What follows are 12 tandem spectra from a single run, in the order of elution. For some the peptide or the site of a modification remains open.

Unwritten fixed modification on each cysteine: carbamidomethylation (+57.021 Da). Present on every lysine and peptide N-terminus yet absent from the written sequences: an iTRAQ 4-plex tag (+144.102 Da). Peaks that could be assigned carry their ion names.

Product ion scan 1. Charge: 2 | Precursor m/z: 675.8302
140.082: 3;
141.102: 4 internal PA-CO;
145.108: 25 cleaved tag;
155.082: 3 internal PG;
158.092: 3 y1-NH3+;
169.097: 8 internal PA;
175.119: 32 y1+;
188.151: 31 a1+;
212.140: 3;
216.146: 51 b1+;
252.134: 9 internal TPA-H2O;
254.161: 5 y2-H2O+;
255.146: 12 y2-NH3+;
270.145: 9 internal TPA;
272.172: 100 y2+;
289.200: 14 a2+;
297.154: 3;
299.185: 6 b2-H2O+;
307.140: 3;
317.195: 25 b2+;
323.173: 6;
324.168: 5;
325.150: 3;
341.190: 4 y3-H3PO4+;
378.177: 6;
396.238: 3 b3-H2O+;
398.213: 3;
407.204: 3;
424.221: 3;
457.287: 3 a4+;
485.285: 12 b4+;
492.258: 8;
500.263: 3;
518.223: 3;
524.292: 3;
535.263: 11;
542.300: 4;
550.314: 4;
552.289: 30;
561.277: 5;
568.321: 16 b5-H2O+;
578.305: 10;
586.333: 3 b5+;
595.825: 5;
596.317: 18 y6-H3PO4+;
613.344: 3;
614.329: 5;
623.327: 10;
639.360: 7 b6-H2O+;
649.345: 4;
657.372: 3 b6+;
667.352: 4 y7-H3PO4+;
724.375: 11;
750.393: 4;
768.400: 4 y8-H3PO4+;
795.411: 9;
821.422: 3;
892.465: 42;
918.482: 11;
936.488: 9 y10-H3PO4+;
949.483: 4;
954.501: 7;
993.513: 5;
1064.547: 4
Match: ATPATAPGTS(+79.97)PR [95%]
Elemental formula: C51[13C]3H92N16[15N]O21P
Precursor mass error: -0.3 ppm
Intensity explained: 63%
Bond coverage: 7 of 11
Observed mass: 1349.646 Da
Stretches of unproven order: P3-A4, P7-S10

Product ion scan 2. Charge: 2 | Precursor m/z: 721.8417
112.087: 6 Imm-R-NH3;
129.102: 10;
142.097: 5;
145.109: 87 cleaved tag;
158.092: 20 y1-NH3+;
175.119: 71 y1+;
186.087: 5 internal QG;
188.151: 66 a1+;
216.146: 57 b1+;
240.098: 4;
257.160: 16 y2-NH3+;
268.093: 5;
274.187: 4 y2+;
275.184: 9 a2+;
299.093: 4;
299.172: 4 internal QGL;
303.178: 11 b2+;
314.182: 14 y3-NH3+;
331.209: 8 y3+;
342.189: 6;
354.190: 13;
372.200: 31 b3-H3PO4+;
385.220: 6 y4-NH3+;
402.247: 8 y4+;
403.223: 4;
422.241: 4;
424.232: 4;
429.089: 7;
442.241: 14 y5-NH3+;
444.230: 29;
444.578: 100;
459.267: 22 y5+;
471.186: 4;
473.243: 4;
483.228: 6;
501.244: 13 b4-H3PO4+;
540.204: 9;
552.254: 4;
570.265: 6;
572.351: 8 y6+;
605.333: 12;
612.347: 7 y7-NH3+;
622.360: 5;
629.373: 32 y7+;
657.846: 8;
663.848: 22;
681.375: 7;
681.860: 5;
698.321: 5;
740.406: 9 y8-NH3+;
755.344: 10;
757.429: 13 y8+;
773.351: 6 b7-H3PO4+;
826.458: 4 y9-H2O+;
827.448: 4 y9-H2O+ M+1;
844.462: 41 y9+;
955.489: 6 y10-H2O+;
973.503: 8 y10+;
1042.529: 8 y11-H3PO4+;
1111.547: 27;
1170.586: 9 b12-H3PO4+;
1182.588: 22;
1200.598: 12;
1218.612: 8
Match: ASS(+79.97)ESQGLGAGVR [98%]
Elemental formula: C52[13C]3H96N18[15N]O24P
Precursor mass error: +0.3 ppm
Intensity explained: 63%
Bond coverage: 12 of 12
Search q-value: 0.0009
Observed mass: 1441.669 Da
Stretches of unproven order: none

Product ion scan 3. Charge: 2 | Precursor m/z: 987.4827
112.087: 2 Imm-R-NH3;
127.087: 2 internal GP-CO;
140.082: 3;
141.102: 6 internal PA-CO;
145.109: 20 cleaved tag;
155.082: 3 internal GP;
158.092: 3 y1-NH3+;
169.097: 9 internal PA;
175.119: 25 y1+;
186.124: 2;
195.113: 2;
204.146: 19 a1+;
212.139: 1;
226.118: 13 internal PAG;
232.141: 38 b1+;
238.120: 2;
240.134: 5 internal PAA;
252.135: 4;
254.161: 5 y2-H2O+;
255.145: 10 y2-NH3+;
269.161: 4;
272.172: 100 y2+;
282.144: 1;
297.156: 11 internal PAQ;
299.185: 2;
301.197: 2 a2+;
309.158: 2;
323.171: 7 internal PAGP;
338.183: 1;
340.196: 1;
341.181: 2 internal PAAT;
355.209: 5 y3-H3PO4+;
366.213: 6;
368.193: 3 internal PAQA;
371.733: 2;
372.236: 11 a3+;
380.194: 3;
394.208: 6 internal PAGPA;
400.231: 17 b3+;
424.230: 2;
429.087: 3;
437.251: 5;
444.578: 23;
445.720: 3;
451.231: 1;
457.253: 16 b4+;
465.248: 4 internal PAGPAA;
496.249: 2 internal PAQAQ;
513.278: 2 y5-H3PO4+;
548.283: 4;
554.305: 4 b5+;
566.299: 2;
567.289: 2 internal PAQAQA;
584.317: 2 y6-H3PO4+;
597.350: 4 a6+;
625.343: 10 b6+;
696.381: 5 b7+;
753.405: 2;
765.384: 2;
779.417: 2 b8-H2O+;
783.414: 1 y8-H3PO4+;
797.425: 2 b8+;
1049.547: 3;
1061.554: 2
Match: SPAGPAATPAQAQAAST(+79.97)PR [98%]
Elemental formula: C77[13C]3H133N25[15N]O30P
Precursor mass error: +1.0 ppm
Intensity explained: 81%
Bond coverage: 9 of 18
Observed mass: 1972.951 Da
Stretches of unproven order: P2-A3, P9-T17

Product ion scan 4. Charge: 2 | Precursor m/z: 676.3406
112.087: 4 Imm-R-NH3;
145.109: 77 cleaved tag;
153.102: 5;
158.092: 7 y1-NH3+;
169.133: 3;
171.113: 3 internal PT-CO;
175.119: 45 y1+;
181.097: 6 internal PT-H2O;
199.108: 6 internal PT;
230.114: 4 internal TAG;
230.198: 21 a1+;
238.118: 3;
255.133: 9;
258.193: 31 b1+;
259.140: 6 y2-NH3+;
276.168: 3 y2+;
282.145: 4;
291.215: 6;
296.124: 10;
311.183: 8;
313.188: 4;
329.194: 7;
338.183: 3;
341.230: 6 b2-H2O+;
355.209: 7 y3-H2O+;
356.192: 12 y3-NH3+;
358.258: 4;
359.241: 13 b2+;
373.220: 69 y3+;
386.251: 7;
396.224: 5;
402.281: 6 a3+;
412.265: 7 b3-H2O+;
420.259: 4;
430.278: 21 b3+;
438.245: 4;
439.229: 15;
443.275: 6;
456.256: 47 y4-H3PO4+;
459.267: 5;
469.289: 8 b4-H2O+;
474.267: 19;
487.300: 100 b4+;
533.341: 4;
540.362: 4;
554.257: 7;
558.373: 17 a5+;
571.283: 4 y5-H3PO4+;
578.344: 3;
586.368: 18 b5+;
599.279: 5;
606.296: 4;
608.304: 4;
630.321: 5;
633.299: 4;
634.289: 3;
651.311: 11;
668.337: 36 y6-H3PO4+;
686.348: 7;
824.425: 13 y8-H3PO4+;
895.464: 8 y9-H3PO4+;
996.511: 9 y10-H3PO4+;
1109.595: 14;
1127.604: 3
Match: LTAGVPDT(+79.97)PTR [99%]
Elemental formula: C52[13C]3H95N15[15N]O21P
Precursor mass error: +0.0 ppm
Intensity explained: 74%
Bond coverage: 8 of 10
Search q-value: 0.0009
Observed mass: 1350.667 Da
Stretches of unproven order: P6-T8

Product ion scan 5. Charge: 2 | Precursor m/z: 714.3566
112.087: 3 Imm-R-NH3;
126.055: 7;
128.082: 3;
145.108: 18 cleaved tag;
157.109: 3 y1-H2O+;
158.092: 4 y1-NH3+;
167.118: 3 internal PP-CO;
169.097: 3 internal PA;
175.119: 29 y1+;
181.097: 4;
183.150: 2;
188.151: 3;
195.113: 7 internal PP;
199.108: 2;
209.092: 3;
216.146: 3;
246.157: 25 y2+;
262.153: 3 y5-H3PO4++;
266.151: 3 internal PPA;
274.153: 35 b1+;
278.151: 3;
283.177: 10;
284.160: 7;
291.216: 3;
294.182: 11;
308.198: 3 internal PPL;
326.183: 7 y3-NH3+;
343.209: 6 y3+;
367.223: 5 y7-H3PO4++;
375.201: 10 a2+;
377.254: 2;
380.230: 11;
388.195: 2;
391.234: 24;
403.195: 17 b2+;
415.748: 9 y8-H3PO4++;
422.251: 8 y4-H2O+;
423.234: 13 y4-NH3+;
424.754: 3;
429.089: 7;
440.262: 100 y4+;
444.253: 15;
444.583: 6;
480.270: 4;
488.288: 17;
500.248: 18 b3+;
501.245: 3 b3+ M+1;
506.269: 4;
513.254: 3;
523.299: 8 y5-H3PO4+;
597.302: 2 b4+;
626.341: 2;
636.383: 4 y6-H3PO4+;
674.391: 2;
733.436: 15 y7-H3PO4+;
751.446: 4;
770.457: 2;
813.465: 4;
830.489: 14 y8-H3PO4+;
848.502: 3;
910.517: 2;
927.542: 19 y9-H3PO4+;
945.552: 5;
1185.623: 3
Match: EEPPPLT(+79.97)PPAR [99%]
Elemental formula: C58[13C]3H99N15[15N]O21P
Precursor mass error: +0.5 ppm
Intensity explained: 68%
Bond coverage: 8 of 10
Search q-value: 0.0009
Observed mass: 1426.699 Da
Stretches of unproven order: P5-T7

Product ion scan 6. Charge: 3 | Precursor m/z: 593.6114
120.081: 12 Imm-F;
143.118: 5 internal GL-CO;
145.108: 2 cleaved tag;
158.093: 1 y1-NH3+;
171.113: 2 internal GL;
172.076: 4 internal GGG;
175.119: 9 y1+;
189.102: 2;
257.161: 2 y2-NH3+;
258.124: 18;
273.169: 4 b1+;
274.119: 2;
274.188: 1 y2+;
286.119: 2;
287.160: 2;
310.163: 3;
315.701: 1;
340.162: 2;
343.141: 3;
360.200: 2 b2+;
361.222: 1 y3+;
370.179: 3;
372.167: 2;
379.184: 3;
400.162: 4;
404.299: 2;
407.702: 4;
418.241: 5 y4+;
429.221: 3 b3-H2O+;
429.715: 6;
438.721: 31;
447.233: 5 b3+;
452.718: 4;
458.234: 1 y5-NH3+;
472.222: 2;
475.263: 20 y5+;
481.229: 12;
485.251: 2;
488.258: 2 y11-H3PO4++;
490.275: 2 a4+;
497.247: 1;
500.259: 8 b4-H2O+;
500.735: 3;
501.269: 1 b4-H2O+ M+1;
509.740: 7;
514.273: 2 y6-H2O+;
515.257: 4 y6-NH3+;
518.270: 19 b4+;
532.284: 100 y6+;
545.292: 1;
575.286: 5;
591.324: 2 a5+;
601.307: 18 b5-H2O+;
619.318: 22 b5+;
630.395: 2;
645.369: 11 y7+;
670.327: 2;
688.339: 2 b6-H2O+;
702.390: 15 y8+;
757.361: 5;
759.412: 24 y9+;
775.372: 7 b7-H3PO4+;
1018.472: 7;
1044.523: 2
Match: QSSATSS(+79.97)FGGLGGGSVR [50%]; or QSSATS(+79.97)SFGGLGGGSVR [45%]
The site of the modification is ambiguous.
Observed mass: 1777.812 Da

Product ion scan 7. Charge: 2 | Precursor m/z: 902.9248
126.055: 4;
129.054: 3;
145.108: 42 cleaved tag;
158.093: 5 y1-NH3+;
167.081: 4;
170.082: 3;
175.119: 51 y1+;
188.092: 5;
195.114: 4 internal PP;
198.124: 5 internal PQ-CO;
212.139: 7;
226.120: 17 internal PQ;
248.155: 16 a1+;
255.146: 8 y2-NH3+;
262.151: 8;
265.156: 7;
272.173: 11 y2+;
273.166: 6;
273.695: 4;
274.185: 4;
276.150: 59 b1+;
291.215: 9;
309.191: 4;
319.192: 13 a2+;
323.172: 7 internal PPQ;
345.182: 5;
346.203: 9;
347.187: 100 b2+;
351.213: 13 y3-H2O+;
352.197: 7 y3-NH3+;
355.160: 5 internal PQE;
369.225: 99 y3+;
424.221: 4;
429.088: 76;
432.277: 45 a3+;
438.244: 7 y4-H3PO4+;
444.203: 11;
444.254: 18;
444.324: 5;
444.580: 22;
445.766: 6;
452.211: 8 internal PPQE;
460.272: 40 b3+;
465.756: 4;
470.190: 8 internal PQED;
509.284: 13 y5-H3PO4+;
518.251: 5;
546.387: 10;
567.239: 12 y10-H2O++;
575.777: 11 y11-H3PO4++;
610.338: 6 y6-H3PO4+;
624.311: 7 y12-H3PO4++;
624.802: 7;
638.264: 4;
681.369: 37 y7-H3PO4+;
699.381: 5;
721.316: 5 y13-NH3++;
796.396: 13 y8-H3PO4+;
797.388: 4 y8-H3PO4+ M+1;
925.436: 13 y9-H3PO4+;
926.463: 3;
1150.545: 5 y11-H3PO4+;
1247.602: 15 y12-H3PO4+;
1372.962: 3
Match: MALPPQEDATAS(+79.97)PPR [95%]
Elemental formula: C71[13C]3H122N20[15N]O27PS
Precursor mass error: +0.1 ppm
Intensity explained: 73%
Bond coverage: 6 of 14
Observed mass: 1803.835 Da
Stretches of unproven order: P4-S12

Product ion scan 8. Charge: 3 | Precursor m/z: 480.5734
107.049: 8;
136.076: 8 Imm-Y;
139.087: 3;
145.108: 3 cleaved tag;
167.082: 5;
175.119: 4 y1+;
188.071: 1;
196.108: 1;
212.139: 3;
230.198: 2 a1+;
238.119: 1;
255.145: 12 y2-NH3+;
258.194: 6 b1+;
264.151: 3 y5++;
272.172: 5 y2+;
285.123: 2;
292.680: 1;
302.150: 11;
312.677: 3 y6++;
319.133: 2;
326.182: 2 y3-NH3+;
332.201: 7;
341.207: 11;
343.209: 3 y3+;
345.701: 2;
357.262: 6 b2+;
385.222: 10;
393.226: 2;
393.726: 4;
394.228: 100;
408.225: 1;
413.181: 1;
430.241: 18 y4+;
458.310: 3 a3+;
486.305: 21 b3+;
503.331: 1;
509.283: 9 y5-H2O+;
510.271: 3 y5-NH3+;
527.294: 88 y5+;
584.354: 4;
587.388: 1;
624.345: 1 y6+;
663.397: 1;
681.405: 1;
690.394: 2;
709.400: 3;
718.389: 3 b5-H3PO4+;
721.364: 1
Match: IVEYS(+79.97)PPSAPR [98%]
Elemental formula: C59[13C]3H99N15[15N]O21P
Precursor mass error: +0.3 ppm
Intensity explained: 51%
Bond coverage: 9 of 10
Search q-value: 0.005
Observed mass: 1438.698 Da
Stretches of unproven order: Y4-S5

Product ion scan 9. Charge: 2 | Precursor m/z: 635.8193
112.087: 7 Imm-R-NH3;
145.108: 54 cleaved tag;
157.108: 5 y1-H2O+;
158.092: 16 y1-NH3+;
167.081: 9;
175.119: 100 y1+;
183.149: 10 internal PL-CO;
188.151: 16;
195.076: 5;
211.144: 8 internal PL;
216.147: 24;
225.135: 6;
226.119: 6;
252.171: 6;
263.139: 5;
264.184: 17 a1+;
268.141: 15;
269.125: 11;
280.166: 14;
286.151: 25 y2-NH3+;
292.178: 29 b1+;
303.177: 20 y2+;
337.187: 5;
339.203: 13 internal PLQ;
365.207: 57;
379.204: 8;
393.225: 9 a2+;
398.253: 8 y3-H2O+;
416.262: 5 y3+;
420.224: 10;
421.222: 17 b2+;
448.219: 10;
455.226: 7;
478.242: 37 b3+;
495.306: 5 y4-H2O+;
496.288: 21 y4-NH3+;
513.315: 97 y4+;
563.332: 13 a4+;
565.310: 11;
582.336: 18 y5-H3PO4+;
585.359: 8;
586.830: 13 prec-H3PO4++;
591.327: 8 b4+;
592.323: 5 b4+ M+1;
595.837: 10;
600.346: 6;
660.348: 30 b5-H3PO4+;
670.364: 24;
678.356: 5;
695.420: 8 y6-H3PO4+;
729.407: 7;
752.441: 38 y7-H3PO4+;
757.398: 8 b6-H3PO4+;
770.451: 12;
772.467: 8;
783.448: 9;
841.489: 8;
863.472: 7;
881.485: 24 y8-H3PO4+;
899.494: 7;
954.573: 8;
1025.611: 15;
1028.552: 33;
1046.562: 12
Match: FEGLS(+79.97)PLQR [99%]
Elemental formula: C51[13C]3H88N14[15N]O18P
Precursor mass error: +0.0 ppm
Intensity explained: 62%
Bond coverage: 8 of 8
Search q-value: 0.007
Observed mass: 1269.624 Da
Stretches of unproven order: none

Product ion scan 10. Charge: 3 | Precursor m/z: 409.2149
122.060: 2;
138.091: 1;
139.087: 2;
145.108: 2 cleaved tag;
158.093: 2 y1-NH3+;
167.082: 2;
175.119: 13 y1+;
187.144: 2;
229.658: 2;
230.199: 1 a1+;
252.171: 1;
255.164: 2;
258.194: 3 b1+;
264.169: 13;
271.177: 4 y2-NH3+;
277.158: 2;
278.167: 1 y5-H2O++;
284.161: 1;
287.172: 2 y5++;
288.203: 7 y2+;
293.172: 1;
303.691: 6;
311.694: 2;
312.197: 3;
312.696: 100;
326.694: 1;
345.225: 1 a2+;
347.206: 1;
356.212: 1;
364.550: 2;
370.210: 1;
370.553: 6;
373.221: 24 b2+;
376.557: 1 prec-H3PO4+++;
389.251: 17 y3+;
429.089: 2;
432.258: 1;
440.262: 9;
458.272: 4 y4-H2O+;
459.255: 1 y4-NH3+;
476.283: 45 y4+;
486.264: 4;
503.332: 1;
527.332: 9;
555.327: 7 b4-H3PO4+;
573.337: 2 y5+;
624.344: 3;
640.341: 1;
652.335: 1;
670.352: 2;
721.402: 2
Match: IDIS(+79.97)PSTLR [98%]
Elemental formula: C47[13C]3H89N13[15N]O19P
Precursor mass error: -0.7 ppm
Intensity explained: 42%
Bond coverage: 7 of 8
Observed mass: 1224.623 Da
Stretches of unproven order: I3-S4

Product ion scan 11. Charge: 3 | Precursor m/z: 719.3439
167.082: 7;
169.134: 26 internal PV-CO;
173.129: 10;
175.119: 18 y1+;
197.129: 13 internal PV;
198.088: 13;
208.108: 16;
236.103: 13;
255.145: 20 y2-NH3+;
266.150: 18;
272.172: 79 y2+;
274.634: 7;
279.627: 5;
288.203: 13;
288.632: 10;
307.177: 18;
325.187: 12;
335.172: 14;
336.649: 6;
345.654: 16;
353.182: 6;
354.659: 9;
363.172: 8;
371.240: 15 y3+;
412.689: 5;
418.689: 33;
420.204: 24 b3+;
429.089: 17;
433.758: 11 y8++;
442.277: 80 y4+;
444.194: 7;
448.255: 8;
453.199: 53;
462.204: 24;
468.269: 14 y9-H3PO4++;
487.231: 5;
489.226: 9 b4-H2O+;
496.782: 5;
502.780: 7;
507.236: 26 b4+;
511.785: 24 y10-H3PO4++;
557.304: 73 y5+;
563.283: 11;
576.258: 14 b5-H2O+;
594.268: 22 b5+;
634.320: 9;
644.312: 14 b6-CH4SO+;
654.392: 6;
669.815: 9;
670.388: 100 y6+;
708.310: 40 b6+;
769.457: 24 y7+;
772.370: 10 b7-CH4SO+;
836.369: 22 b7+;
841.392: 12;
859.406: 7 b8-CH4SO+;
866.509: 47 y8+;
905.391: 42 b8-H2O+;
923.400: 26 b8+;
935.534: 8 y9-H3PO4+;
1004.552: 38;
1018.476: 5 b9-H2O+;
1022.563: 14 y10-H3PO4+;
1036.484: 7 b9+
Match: AGM(+15.99)SSNQSISS(+79.97)PVLDAVPR [98%]
Elemental formula: C83[13C]3H147N25[15N]O34PS
Precursor mass error: -0.2 ppm
Intensity explained: 65%
Bond coverage: 15 of 18
Observed mass: 2155.010 Da
Stretches of unproven order: A1-M3, S10-S11

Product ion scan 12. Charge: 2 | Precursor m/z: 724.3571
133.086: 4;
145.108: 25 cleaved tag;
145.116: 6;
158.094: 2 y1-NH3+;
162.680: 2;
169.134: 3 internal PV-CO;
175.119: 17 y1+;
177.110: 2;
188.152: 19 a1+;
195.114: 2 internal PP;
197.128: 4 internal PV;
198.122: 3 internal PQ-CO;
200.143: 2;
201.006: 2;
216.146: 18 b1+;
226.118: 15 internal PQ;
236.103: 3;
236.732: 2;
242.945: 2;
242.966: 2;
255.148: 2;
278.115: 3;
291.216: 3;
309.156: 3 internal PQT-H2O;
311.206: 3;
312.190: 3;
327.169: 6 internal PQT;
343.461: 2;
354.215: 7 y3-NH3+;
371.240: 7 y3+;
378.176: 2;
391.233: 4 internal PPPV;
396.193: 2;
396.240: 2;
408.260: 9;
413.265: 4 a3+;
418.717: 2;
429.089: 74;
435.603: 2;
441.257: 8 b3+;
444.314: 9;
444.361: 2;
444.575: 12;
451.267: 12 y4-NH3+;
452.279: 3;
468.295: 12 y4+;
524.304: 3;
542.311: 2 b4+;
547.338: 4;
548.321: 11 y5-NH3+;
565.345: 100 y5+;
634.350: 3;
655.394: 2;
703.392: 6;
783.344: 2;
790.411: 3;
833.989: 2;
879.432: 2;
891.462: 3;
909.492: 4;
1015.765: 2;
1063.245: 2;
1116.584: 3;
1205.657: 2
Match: APQTSSS(+79.97)PPPVR [80%]; or APQTS(+79.97)SSPPPVR [10%]; or APQTSS(+79.97)SPPPVR [5%]
The site of the modification is ambiguous.
Observed mass: 1446.700 Da

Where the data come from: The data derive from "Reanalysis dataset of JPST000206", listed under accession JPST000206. The origin of the sample is Homo sapiens. Quantitative phosphoproteomics comparing a metastatic clone of the colorectal cancer cell line HCT116 with its non-metastatic parent clone. Cleaved with trypsin. Instrument of acquisition: LTQ Orbitrap Velos.